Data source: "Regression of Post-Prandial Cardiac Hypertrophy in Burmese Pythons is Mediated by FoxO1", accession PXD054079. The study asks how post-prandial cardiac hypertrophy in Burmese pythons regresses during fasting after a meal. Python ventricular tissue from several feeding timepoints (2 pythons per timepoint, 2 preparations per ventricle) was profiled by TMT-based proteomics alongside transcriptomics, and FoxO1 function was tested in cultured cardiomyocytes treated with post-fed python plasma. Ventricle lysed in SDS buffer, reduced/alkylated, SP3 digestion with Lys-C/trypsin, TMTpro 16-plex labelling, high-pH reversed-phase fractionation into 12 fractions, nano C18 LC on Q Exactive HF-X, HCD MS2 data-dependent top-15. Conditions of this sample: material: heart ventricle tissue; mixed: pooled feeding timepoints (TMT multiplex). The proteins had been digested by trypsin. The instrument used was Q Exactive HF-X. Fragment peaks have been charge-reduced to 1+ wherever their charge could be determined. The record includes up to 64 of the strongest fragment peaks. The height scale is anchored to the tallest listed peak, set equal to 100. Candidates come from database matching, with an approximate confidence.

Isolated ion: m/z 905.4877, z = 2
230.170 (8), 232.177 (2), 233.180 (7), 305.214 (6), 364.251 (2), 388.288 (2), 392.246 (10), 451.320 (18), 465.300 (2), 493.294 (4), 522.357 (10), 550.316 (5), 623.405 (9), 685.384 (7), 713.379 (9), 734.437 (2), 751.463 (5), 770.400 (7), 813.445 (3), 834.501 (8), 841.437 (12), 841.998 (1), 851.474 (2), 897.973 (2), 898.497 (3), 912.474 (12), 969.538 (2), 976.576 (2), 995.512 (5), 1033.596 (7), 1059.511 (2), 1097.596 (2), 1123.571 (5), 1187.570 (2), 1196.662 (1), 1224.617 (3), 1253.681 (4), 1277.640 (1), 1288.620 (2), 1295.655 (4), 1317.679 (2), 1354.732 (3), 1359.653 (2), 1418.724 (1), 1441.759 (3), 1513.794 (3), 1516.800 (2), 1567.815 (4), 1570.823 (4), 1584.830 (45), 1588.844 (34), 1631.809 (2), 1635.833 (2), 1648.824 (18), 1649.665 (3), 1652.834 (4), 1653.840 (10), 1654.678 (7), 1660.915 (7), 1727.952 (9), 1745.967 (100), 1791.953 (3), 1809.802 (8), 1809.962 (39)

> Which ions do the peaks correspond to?
mz,ion
305.214,tag ion
364.251,a1
392.246,b1
451.320,y1
465.300,a2
493.294,b2
522.357,y2
550.316,b3
623.405,y3
685.384,a4
713.379,b4
734.437,y4-17
751.463,y4
770.400,b5
813.445,a6
834.501,y5-64
841.437,b6
898.497,y5
912.474,b7
969.538,y6
976.576,y7-64
995.512,b8-64
1033.596,y8-64
1059.511,b8
1097.596,y8
1123.571,b9-64
1187.570,b9
1196.662,y9-64
1224.617,b10-64
1253.681,y10-64
1288.620,b10
1295.655,b11-64
1317.679,y10
1354.732,y11-64
1359.653,b11
1418.724,y11
1809.962,p

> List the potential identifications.
1. (tmtpro)-STGYGAAM(ox)QTAK(tmtpro), probability 0.99

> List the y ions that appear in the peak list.
y1, y2, y3, y4, y5, y6, y8, y10 and y11.

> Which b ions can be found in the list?
b1, b2, b3, b4, b5, b6, b7, b8, b9, b10 and b11.

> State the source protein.
alcohol dehydrogenase (LOC103066232, A0A9F2R4K7), residues 178 to 189.

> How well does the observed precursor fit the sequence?
The calculated m/z equals 905.4867; accordingly, the error equals +1.1 ppm.